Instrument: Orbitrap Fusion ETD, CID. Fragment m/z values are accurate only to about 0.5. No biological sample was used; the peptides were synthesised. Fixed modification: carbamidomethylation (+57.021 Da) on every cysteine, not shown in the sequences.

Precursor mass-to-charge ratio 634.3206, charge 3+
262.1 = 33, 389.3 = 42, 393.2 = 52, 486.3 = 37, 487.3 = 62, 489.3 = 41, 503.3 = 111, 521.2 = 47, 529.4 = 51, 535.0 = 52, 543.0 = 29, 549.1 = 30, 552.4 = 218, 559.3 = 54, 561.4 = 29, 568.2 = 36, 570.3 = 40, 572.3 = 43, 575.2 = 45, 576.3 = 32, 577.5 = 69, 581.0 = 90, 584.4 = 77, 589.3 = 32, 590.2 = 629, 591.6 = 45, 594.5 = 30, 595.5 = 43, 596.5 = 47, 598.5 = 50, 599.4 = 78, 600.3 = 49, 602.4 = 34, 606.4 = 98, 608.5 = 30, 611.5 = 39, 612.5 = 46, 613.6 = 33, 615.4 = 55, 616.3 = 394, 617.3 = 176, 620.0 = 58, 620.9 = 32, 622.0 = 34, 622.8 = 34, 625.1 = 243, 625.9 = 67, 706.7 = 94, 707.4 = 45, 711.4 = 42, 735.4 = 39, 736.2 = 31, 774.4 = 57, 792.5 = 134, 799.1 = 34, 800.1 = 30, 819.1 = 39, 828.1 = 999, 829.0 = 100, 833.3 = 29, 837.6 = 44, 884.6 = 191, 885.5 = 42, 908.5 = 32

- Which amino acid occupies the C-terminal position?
  D (aspartate).

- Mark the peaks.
  489.3 -> y5 | 552.4 -> b15 3+ | 590.2 -> b16 3+ or b10-H2O 2+ | 706.7 -> b12 2+ | 711.4 -> b6 | 792.5 -> b14 2+ | 828.1 -> b15 2+ | 884.6 -> b16 2+

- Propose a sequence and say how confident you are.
  LHIDMTPFLKESGNALD [secure]

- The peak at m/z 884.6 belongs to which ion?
  For m/z 884.6, the assignment is b16 2+: the first 16 residues (LHIDMTPFLKESGNAL), charge 2+.

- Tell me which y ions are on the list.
  y5.

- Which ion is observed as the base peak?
  m/z 828.1 = b15 2+; the first 15 residues (LHIDMTPFLKESGNA), charge 2+.